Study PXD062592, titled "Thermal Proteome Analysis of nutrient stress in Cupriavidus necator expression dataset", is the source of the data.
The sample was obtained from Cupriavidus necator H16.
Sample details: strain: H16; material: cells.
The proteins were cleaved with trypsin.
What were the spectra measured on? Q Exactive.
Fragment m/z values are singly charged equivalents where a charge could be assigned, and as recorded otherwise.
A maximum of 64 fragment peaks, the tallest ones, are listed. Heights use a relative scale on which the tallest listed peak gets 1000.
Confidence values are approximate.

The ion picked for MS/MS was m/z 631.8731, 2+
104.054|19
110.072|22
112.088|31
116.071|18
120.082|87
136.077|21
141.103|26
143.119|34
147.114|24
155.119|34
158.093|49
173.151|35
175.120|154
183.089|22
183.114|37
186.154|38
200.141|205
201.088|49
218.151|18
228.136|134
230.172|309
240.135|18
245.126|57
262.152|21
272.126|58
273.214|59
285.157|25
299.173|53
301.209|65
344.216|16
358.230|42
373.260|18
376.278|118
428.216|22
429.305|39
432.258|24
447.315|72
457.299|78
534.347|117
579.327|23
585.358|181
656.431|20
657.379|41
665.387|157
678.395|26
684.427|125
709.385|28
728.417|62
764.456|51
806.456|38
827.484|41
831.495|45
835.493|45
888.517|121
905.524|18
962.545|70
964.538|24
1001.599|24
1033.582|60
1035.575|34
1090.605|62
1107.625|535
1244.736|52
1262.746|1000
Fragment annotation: Imm-R-NH3 = 112.088, Imm-F = 120.082, y1-NH3 = 158.093, y1 = 175.120, whole tag = 230.172, y2-NH3 = 245.126, y2 = 262.152, a1 = 273.214, internal GVQ = 285.157, b1 = 301.209, b2 = 358.230, a3 = 429.305, y4 = 432.258, b3 = 457.299, y5 = 579.327, b4 = 585.358, a5 = 656.431, y6 = 678.395, b5 = 684.427, y7 = 806.456, b6 = 831.495, b7 = 888.517, y8 = 905.524, y9 = 962.545, b8 = 1001.599, p = 1262.746
Possible identities:
- [+229.1629]-AGVQVFGISR	confident, 99%
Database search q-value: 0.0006